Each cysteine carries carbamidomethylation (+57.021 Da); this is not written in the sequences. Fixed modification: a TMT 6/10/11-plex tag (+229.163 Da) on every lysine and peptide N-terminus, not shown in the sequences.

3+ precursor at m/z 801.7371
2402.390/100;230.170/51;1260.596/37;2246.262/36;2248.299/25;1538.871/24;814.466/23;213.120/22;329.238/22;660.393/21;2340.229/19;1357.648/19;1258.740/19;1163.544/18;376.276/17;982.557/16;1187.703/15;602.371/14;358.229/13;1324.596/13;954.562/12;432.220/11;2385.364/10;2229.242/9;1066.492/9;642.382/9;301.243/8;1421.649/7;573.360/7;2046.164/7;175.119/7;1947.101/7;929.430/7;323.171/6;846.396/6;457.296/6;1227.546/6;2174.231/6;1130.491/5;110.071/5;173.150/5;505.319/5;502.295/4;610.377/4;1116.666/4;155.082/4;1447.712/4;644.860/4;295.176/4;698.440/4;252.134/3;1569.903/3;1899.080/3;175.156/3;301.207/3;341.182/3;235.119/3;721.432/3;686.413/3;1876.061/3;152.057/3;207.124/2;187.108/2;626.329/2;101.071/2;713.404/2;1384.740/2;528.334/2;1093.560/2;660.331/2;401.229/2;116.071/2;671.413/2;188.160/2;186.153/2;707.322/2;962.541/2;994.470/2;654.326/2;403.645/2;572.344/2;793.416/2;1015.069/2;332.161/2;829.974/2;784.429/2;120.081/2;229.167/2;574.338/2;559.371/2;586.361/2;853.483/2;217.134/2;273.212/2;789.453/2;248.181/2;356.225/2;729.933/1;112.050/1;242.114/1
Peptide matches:
* VPFSPGPAPPPHM(ox)GELDQER: near certain
Mods: oxidation on M13; Molecular formula: C104[13C]4H164N27[15N]O32S; Intensity explained: 41%; Bond coverage: 12 of 19; Precursor neutral mass: 2402.189 Da
Ions assigned: tag ion at 230.170, y11-CH4SO at 1260.596, b6 at 814.466, b1 at 329.238, b4 at 660.393, y12-CH4SO at 1357.648, y10-CH4SO at 1163.544, b8 at 982.557, y11 at 1324.596, a8 at 954.562, y3 at 432.220, y9-CH4SO at 1066.492, b4-H2O at 642.382, a1 at 301.243, y12 at 1421.649, b3 at 573.360, y1 at 175.119, y8-CH4SO at 929.430, internal-PGPA at 323.171, y7 at 846.396, y10 at 1227.546, y9 at 1130.491, imm(H) at 110.071, internal-PGP at 252.134, imm(Q) at 101.071, y5 at 660.331, internal-PFS at 332.161, imm(F) at 120.081, internal-SPG at 242.114

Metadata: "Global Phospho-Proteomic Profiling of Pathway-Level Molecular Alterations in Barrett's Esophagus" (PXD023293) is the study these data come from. Source organism: Homo sapiens. Proteins were proteolysed with trypsin. Measurements were performed with Q Exactive HF-X as the instrument. The software merged each recognised isotope cluster into one peak at charge 1.